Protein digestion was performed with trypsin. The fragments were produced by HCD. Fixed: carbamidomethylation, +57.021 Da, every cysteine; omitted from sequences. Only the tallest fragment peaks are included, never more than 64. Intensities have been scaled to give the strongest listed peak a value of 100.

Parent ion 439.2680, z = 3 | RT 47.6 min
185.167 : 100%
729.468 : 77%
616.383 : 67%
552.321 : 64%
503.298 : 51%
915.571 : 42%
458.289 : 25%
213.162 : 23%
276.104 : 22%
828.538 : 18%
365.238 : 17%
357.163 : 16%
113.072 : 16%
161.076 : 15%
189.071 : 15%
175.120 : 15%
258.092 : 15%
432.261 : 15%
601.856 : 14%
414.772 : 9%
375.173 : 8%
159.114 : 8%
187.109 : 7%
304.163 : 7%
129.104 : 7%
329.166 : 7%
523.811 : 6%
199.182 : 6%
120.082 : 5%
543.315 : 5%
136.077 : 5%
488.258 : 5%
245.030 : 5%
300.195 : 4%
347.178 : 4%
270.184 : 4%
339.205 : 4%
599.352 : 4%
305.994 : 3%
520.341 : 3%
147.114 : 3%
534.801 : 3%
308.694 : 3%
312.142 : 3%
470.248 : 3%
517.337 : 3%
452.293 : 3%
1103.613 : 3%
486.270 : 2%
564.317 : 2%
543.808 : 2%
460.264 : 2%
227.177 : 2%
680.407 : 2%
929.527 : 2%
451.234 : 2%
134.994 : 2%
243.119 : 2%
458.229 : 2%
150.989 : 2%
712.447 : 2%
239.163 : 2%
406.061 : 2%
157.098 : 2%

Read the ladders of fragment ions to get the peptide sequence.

The 3+ precursor at m/z 439.2680 corresponds to a neutral mass of 1314.782 Da.

y ladder from the C-terminus, baseline water + proton = 19.018:
y1 175.120: +156.102 = R
y2 304.163: +129.043 = E
y3 432.261: +128.098 = K
y4 503.298: +71.037 = A
y5 616.383: +113.085 = L/I
y6 729.468: +113.085 = L/I
y7 828.538: +99.070 = V
y8 915.571: +87.033 = S
Beyond the last y ion, up to the whole peptide (MH+): 400.22 = residues left unassigned

The b series goes from the N-terminus, and its starting value is a proton (1.007):
b2 213.162: +212.155 = possibly L/I + V (order not shown)
b3 270.184: +57.022 = G
b5 488.258: +218.074 = possibly A + M(+15.99), or M + S (order not shown)

The complement of y 915.571 lies 131.04 from b 270.184: M

What the steps support is <212.155>GMSVLLAKER; they leave the rest open. L is written for L/I.

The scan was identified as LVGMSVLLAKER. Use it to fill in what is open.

- LV: calculated 212.152, observed 212.155
Its calculated mass is 1314.769 Da, and the precursor gives 1314.782.

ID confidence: high, 99%
Labelled peaks: 129.104: int. VG-CO | 157.098: int. VG | 159.114: int. SV-CO | 161.076: int. GM-CO | 175.120: y1 | 185.167: a2 | 187.109: int. SV | 189.071: int. GM | 199.182: int. LL-CO | 213.162: b2 | 227.177: int. LL | 258.092: int. GMS-H2O | 270.184: b3 | 276.104: int. GMS | 300.195: int. SVL | 304.163: y2 | 308.694: y5(2+) | 365.238: y6(2+) | 375.173: int. VGMS | 414.772: y7(2+) | 432.261: y3 | 458.289: y8(2+) | 460.264: a5 | 470.248: b5-H2O | 486.270: y4-NH3 | 488.258: b5 | 503.298: y4 | 523.811: y9(2+) | 543.315: y10-H2O(2+) | 543.808: y10-NH3(2+) | 552.321: y10(2+) | 599.352: y5-NH3 | 601.856: y11(2+) | 616.383: y5 | 712.447: y6-NH3 | 729.468: y6 | 828.538: y7 | 915.571: y8